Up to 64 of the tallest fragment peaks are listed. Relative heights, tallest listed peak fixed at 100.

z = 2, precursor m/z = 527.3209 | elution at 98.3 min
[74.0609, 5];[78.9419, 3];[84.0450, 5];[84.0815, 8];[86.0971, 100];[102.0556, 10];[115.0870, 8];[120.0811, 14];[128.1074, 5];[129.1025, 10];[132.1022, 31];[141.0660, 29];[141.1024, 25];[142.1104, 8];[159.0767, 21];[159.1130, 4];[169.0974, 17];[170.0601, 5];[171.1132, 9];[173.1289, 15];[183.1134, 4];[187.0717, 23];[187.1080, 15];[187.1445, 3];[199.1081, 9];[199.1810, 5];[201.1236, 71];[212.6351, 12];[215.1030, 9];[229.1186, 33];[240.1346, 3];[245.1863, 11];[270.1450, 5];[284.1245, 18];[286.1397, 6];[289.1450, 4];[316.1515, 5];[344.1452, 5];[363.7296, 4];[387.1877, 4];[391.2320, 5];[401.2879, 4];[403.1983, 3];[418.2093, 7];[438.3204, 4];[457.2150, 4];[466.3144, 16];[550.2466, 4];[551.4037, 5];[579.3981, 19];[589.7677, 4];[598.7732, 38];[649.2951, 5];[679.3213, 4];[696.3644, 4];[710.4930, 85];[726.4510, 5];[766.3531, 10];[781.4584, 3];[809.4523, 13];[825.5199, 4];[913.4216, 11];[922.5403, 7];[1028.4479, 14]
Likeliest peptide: VEDPRVLLL [high, 98%]
PTMs: none
Chemical formula: C48H84N12O14
Precursor error: +4.0 ppm
Intensity explained: 49%
Bond coverage: 5 of 8
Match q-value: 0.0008
Protein's organism: Homo sapiens
Precursor neutral mass: 1052.627 Da
Residues whose order the peaks leave open: V1-E2, P4-V6
Ion assignments:
[74.0609, 5] <?>;[78.9419, 3] <?>;[84.0450, 5] <imm. E-H2O>;[84.0815, 8] <?>;[86.0971, 100] <imm. L/I>;[102.0556, 10] <imm. E>;[115.0870, 8] <?>;[120.0811, 14] <?>;[128.1074, 5] <?>;[129.1025, 10] <?>;[132.1022, 31] <y1>;[141.0660, 29] <?>;[141.1024, 25] <?>;[142.1104, 8] <?>;[159.0767, 21] <?>;[159.1130, 4] <?>;[169.0974, 17] <?>;[170.0601, 5] <?>;[171.1132, 9] <?>;[173.1289, 15] <?>;[183.1134, 4] <?>;[187.0717, 23] <?>;[187.1080, 15] <?>;[187.1445, 3] <?>;[199.1081, 9] <?>;[199.1810, 5] <?>;[201.1236, 71] <a2>;[212.6351, 12] <?>;[215.1030, 9] <?>;[229.1186, 33] <b2>;[240.1346, 3] <?>;[245.1863, 11] <y2>;[270.1450, 5] <?>;[284.1245, 18] <?>;[286.1397, 6] <?>;[289.1450, 4] <?>;[316.1515, 5] <a3>;[344.1452, 5] <b3>;[363.7296, 4] <?>;[387.1877, 4] <?>;[391.2320, 5] <?>;[401.2879, 4] <?>;[403.1983, 3] <?>;[418.2093, 7] <?>;[438.3204, 4] <?>;[457.2150, 4] <?>;[466.3144, 16] <PRVL internal>;[550.2466, 4] <?>;[551.4037, 5] <?>;[579.3981, 19] <PRVLL internal>;[589.7677, 4] <?>;[598.7732, 38] <?>;[649.2951, 5] <?>;[679.3213, 4] <?>;[696.3644, 4] <b6>;[710.4930, 85] <y6>;[726.4510, 5] <?>;[766.3531, 10] <?>;[781.4584, 3] <a7>;[809.4523, 13] <b7>;[825.5199, 4] <y7>;[913.4216, 11] <?>;[922.5403, 7] <b8>;[1028.4479, 14] <?>

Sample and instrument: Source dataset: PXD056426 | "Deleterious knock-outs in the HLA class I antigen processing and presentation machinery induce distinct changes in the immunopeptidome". The sample originates from Homo sapiens. Recorded for this sample: strain: HAP1; material: cultured cells; extract: HLA class I immunopeptides (W6/32 immunoprecipitation). The peptides under study were measured in the absence of a protease digestion step. Instrument: Q Exactive HF (fragmentation by HCD).